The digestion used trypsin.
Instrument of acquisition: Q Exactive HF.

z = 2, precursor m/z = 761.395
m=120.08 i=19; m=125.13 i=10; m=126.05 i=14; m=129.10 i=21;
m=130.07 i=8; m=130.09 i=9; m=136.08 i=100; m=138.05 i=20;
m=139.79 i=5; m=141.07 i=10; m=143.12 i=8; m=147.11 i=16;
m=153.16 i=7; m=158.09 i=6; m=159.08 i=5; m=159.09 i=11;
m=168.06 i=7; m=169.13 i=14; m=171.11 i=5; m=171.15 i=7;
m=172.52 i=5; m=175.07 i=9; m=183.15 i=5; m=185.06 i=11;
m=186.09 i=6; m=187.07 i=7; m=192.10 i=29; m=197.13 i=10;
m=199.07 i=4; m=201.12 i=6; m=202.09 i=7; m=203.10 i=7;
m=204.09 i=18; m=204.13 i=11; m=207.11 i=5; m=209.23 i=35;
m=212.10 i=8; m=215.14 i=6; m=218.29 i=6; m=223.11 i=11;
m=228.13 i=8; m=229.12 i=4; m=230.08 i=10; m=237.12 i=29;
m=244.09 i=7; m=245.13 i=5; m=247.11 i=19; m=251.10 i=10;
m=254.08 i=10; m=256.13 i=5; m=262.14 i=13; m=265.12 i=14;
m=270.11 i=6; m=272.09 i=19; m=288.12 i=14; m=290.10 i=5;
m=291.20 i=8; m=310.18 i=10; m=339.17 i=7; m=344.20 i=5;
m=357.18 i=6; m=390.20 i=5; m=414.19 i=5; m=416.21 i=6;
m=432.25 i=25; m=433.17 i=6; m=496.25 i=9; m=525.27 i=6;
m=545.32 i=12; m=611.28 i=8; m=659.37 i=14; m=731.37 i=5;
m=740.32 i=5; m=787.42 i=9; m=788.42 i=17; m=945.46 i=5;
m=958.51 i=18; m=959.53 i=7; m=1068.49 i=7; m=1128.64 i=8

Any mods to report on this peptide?
None.

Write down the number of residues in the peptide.
14 residues in total.

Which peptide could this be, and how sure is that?
YTEGLGLENIGIDK 99%

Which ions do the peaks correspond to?
147.11 (y1+) | 262.14 (y2+) | 432.25 (y4+) | 545.32 (y5+) | 659.37 (y6+) | 788.42 (y7+) | 958.51 (y9+) | 1128.64 (y11+) | 265.12 (b2+) | 129.10 (y1-H2O+) | 130.09 (y1-NH3+) | 247.11 (b2-H2O+) | 433.17 (b4-H2O+) | 237.12 (a2+) | 228.13 (int(GLG)) | 270.11 (int(TEG-H2O)) | 288.12 (int(TEG)) | 414.19 (int(GLEN)) | 136.08 (Y immonium)

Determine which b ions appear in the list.
b2.

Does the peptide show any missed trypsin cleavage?
Count: 0.

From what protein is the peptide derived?
Dihydrolipoyl dehydrogenase (Aud_000332, A0A8E0QJH0, Aspergillus udagawae), residues 323 to 336 (not unique: other genes encoding it, 3).